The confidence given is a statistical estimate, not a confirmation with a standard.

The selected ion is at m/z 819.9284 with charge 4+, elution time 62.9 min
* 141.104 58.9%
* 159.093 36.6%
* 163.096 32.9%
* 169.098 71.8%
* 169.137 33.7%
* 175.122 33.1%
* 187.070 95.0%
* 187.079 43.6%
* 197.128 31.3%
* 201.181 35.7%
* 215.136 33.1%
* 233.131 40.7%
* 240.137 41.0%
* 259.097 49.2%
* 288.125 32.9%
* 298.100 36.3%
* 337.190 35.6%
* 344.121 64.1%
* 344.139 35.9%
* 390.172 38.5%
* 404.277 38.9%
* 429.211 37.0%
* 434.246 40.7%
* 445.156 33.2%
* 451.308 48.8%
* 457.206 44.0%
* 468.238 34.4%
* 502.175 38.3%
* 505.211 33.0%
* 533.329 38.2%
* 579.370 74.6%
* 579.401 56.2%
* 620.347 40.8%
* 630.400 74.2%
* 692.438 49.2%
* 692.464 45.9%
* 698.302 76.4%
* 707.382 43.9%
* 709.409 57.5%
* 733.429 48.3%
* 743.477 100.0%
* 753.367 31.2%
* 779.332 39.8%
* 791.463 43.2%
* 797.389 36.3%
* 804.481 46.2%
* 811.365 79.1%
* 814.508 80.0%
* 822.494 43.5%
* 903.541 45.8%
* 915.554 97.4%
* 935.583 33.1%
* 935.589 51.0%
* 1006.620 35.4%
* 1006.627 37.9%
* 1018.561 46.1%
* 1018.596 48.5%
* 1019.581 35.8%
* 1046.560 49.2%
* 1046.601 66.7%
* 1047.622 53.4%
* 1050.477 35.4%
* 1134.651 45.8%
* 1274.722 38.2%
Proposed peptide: [+42.0106]-AGEEGPVVAAEPAAPAIGEPM[+15.9949]DIMTALQLTLR [toss-up, 55%]
Measured neutral mass: 3275.684 Da
Explained peaks:
m/z 175.122: y1
m/z 630.400: y5
m/z 743.477: y6
m/z 814.508: y7
m/z 915.554: y8
m/z 1046.601: y9
m/z 1274.722: y11

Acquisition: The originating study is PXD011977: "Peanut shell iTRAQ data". Organism: Arachis hypogaea. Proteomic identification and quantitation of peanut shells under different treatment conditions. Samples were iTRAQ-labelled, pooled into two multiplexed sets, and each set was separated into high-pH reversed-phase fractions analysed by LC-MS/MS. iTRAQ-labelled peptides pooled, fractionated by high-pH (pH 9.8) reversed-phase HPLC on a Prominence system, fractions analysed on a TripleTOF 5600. Sample details: run type: fraction series; material: shell; extract: high-pH reversed-phase peptide fraction; itraq channels: mixed treatment conditions. Protein cleavage by trypsin. Mass spectrometer: TripleTOF 5600.